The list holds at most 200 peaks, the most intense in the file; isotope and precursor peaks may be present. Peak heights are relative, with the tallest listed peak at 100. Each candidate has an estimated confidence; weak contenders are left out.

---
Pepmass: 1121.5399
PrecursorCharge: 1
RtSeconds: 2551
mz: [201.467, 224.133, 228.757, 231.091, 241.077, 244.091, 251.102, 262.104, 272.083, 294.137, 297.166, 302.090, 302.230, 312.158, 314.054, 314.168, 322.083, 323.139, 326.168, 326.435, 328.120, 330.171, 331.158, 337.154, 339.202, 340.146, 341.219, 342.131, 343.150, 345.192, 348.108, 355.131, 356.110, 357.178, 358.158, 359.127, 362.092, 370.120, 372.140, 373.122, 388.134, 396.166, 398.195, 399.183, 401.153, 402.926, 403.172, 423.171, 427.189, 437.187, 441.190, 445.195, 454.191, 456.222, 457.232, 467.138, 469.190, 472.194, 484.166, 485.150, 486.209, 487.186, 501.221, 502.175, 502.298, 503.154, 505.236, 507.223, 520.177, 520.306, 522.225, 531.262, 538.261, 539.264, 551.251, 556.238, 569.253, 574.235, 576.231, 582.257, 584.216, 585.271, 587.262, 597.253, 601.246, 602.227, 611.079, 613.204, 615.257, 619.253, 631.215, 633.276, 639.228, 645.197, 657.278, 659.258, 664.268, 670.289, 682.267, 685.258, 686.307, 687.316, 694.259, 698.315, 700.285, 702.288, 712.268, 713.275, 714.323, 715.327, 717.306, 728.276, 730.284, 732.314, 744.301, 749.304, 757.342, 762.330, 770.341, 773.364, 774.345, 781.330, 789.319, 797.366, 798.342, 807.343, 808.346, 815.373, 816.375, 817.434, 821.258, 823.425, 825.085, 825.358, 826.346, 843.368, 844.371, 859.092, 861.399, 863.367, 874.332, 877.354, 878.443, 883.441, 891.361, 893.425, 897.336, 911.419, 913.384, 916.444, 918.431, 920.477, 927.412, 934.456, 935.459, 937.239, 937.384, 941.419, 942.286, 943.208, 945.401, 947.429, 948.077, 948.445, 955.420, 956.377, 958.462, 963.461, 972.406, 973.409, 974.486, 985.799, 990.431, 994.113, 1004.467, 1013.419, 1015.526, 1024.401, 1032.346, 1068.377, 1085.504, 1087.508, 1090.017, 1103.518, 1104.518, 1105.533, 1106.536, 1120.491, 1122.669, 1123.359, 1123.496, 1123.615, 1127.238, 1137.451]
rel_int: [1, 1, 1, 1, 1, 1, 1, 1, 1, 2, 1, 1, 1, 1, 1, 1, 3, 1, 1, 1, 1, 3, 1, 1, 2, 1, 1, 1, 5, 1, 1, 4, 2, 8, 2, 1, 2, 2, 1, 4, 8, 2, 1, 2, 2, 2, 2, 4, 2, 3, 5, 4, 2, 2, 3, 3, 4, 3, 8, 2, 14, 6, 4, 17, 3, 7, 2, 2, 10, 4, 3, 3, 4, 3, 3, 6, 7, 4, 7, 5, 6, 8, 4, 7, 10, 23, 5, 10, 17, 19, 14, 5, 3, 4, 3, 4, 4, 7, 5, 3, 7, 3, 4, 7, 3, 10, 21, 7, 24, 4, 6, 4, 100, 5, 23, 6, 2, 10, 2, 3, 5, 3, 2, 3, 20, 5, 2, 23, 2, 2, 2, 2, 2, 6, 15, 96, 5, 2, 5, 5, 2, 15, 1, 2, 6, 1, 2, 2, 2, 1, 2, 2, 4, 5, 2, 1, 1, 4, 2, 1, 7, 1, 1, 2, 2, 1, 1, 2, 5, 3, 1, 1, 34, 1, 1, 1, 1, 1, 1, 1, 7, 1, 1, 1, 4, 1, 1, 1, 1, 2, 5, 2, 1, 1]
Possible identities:
* VEEEDQIFL, 0.90
Elemental formula: C50H76N10O19 | Error: +3.4 ppm | Bond coverage: 6 of 8 | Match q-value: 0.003
Peaks accounted for: internal DQI 357.178, b3 358.158, internal EEE-H2O 370.120, internal EEE 388.134, b4-H2O 469.190, internal EDQI 486.209, internal EEDQ 502.175, y4-H2O 502.298, internal EEED 503.154, y4 520.306, a5 574.235, b5-H2O 584.216, b5 602.227, a6 702.288, b6-H2O 712.268, b6-H2O 13C 713.275, b6 730.284, a7 815.373, a7 13C 816.375, b7-H2O 825.358, b7-NH3 826.346, b7 843.368, b7 13C 844.371, y7 893.425, b8-H2O 972.406, b8-H2O 13C 973.409, b8 990.431, y8-H2O 1004.467, precursor-H2O 1103.518, precursor-NH3 1104.518, precursor-NH3 13C 1105.533, precursor-NH3 13C2 1106.536

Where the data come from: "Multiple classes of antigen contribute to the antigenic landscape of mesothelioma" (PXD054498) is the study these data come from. The sample was sourced from Homo sapiens. The sample: material: pleural effusion cells; clinical group: epithelioid malignant pleural mesothelioma; extract: HLA class I peptides (W6/32 immunoprecipitation). Keep in mind that nobody digested this sample with a protease before measuring it. MS used: Bruker Daltonics timsTOF series.